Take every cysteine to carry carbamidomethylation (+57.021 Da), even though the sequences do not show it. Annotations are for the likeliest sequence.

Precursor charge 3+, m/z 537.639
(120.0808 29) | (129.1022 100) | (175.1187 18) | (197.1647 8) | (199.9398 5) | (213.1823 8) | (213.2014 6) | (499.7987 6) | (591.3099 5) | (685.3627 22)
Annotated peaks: 175.1187: y1; 591.3099: y5; 685.3627: y11++
Likeliest peptide: KLPERPLWLSSER (0.90)
PTMs: none
Chemical formula: C73H119N21O20
Calculated monoisotopic mass: 1609.8940 Da
Cleavages seen: 3 of 12
Protein: ATP-dependent zinc metalloprotease FtsH (ftsH, A0AAD3ZYA3)
Position in protein: 608-620
Observed mass: 1609.895 Da
Order not shown by the fragments: K1-L2, P3-W8, L9-E12

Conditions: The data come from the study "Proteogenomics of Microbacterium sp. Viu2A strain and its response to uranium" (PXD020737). Organism(s): Microbacterium sp. Sample conditions: strain: Viu2A. Protein digestion was performed with trypsin. Instrument | Q Exactive HF.